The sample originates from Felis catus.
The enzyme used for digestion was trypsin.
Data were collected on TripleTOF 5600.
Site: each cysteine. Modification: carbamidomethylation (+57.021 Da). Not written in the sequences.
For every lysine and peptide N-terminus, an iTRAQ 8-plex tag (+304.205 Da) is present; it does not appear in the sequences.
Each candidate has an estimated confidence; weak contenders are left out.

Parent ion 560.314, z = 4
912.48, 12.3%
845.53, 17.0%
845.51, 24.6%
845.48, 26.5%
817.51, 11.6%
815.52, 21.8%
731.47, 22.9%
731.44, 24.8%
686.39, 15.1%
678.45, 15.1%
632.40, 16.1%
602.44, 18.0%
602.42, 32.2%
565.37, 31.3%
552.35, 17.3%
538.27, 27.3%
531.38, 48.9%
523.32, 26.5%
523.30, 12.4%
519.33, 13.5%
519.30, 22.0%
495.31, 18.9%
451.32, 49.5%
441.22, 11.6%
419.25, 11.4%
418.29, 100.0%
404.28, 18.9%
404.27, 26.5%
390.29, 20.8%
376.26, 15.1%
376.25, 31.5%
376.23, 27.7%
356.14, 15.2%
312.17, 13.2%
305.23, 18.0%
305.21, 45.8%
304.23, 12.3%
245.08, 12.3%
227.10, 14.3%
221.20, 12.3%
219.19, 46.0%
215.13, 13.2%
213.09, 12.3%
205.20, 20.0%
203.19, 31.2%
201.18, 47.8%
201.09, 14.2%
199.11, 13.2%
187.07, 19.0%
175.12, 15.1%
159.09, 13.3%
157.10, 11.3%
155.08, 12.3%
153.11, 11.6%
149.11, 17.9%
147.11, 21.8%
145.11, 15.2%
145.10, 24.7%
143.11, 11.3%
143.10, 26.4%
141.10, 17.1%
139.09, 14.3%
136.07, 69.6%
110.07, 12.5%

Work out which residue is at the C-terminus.
K, lysine.

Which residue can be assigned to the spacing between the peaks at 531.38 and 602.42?
Observed 71.04, residue mass 71.04, matched to alanine (A).

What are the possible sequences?
ILAENLGEATEDLNK, 99%

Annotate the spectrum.
b1 = 418.29, y1 = 451.32, b2 = 531.38, b3 = 602.42, y2 = 565.37, b5 = 845.51, b4 = 731.47, a1 = 390.29, y3 = 678.45, a5 = 817.51